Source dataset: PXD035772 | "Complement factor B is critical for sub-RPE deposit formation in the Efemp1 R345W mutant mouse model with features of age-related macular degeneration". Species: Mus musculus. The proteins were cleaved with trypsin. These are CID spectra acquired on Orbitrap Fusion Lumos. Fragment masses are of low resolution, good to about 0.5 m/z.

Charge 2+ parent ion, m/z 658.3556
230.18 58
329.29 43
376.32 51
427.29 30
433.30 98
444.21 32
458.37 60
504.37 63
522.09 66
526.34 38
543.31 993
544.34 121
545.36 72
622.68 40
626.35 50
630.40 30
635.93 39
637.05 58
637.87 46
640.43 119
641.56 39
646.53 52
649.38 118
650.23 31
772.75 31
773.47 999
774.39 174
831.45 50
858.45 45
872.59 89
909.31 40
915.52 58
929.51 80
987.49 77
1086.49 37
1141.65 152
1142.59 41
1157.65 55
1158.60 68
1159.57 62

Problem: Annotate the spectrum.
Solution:
773.47  b5
543.31  y5
774.39  b5 M+1
1141.65  b9
544.34  y5 M+1
640.43  b4-H2O
649.38  precursor-H2O 2+
872.59  b6
929.51  b7
987.49  y9
545.36  b3
458.37  b2
858.45  y8
329.29  b1
1142.59  b9 M+1
641.56  b4-H2O M+1
526.34  y5-NH3
444.21  y4
427.29  y4-NH3
630.40  a4

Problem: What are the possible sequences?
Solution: [+229.1629]-VESLDVGPDR
Confidence: firm, 99%
Competing matches: none in contention

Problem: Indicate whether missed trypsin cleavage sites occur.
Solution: No site was missed.

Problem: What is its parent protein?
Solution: Collagen alpha-3(VI) chain (Col6a3, E9PWQ3), residues 1052 to 1061.

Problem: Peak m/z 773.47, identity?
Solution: Ion: b5. m/z: 773.47. Corresponds to the first 5 residues (VESLD), charge 1+.

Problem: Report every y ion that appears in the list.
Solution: y4, y5, y8 and y9.